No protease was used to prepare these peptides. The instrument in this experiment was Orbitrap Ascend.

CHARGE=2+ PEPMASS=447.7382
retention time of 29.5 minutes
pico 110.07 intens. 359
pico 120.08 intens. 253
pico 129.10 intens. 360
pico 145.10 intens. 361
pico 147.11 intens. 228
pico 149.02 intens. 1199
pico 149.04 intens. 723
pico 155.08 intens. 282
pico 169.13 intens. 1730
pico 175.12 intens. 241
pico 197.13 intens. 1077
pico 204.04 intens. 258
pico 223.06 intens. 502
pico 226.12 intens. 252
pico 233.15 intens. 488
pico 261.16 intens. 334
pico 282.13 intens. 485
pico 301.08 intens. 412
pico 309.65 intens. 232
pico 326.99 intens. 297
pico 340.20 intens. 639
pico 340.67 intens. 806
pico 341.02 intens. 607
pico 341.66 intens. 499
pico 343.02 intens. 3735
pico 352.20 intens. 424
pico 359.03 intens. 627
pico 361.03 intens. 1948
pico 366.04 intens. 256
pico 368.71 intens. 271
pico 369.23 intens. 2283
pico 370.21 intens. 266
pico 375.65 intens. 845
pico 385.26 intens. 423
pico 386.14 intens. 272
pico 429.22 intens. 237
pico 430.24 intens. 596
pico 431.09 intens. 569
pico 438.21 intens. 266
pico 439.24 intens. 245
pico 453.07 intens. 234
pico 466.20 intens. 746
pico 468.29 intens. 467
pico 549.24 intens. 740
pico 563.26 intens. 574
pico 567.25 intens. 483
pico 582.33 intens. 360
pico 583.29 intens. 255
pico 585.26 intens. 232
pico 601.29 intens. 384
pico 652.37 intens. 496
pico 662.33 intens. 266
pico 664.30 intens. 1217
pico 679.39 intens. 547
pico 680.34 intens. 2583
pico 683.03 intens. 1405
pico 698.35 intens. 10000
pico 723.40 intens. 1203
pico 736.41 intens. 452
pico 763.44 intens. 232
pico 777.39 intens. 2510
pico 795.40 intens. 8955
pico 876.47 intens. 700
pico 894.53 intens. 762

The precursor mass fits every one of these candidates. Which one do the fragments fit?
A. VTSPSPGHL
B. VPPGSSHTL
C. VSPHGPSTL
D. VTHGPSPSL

B
b and y ions with a match: 1 for A, 7 for B, 3 for C and 1 for D.

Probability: 0.99
Explained peaks: y7 (698.35) | y8 (795.40) | y7-H2O (680.34) | y8-H2O (777.39) | a2 (169.13) | b2 (197.13) | y7-H2O++ (340.67) | PGSSH internal (466.20) | PPGSSH internal (563.26) | y2 (233.15) | PGSSHT internal (567.25) | y3-H2O (352.20) | y6 (601.29) | H immonium (110.07) | PG internal (155.08) | y3 (370.21) | b7 (662.33) | y6-H2O (583.29)